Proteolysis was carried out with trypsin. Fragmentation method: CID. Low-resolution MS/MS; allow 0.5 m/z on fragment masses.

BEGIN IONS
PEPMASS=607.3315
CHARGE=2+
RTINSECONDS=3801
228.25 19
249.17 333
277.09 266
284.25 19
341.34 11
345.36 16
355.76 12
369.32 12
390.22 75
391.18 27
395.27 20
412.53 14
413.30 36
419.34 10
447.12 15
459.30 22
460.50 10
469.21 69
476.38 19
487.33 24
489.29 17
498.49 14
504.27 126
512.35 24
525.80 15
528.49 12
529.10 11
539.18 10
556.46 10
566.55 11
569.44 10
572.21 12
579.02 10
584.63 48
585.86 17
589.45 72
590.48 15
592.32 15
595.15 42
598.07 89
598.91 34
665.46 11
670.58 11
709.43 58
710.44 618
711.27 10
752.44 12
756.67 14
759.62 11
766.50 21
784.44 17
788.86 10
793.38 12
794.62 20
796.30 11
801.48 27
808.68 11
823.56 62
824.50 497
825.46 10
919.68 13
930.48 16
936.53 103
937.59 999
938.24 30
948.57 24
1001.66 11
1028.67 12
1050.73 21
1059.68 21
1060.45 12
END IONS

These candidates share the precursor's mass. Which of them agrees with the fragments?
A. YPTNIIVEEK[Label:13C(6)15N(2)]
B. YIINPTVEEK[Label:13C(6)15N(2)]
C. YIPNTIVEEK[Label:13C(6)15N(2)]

B, i.e. YIINPTVEEK[Label:13C(6)15N(2)]. The matched b and y ions number 11 for A, 17 for B and 12 for C.

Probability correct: 99%
Peak labels: 937.59 (y8), 710.44 (y6), 824.50 (y7), 249.17 (a2), 277.09 (b2), 504.27 (b4), 598.07 (p-H2O^2), 390.22 (b3), 413.30 (y3), 801.48 (b7), 391.18 (b3 isotope), 487.33 (b4-NH3), 512.35 (y4), 1059.68 (b9), 1050.73 (y9), 395.27 (y3-H2O), 825.46 (y7 isotope), 711.27 (y6 isotope)